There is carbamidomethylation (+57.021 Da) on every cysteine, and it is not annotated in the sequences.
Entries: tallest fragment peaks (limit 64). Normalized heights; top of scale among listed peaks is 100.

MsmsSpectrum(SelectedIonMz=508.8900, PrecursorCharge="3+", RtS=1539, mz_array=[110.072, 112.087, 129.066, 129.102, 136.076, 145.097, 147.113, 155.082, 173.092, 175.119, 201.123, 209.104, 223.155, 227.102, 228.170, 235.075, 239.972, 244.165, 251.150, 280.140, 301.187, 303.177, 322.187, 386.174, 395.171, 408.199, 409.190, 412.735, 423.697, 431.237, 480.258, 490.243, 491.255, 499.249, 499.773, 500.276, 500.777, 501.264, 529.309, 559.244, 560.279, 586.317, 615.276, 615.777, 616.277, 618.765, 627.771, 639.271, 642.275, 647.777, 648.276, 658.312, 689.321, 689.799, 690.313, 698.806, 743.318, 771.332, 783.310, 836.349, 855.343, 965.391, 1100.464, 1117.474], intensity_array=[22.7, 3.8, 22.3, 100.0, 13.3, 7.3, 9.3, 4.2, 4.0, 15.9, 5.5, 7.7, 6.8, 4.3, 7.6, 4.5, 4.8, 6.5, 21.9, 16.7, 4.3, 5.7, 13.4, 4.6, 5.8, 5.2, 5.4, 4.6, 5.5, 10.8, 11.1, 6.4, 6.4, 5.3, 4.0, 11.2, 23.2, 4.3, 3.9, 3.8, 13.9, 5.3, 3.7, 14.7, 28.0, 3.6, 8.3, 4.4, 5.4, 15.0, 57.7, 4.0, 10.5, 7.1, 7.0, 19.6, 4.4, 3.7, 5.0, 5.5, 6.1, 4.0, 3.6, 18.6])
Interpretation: GAAAHPDSEEQ[Deamidated]QQR (85%); or anything else (15%)
Molecular formula: C60H93N21O26
Calculated mass: 1523.6601 Da
Precursor error: -7.8 ppm
Species: Homo sapiens
Order taken from the database: G1-A2, P6-E9
Peak identities: immonium H = 110.072; b2 = 129.066; y12(2+) = 698.806; y9 = 1117.474; AAH internal = 280.140; y1 = 175.119; y4 = 560.279; y3 = 431.237; y5 = 689.321; y10(2+) = 627.771; y12-18(2+) = 689.799; y2 = 303.177; b9 = 836.349; b5 = 408.199; b10 = 965.391; y9(2+) = 559.244; immonium R-17 = 112.087; y10-18(2+) = 618.765

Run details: Organism of origin: Homo sapiens. Sample details: material: glioblastoma cell line cells. Tandem mass spectra were obtained by HCD.